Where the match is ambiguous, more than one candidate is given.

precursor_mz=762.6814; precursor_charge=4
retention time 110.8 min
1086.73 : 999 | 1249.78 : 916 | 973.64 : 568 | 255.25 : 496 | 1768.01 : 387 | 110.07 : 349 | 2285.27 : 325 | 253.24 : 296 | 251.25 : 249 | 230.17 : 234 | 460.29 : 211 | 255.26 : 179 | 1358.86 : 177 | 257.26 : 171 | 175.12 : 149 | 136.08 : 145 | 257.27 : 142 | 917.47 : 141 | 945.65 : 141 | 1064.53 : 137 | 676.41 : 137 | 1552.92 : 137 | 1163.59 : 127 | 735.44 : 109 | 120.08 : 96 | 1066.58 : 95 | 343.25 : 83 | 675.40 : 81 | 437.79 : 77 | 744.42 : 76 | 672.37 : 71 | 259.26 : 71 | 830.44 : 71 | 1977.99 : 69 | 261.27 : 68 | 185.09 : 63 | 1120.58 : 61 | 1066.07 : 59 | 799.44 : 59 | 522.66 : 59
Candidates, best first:
* [TMT6plex]-K[TMT6plex]VTSVIYHPSQSVVFSASPDATIR	90%
Explained intensity: 62%
Backbone bonds with an ion: 11 of 23
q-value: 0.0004
Protein: Pre-mRNA-processing factor 19 (A0A3Q2CVW4)
Position in protein: 267-290
Protein's organism: Cyprinodon variegatus
Neutral mass: 3046.696 Da
Annotated peaks:
- 110.07: imm H
- 120.08: imm F
- 136.08: imm Y
- 175.12: y1
- 185.09: int(PS)
- 230.17: whole tag
- 437.79: b4^2
- 460.29: y4
- 672.37: y6
- 830.44: y8
- 917.47: y9
- 945.65: a5
- 973.64: b5
- 1064.53: y10
- 1086.73: b6
- 1163.59: y11
- 1249.78: b7
- 1552.92: b10-H2O
- 1768.01: b12-H2O

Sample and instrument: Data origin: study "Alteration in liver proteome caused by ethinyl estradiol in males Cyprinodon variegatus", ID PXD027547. Organism(s): Cyprinodon variegatus. The proteins were cleaved with trypsin. Data acquired on LTQ Orbitrap Elite.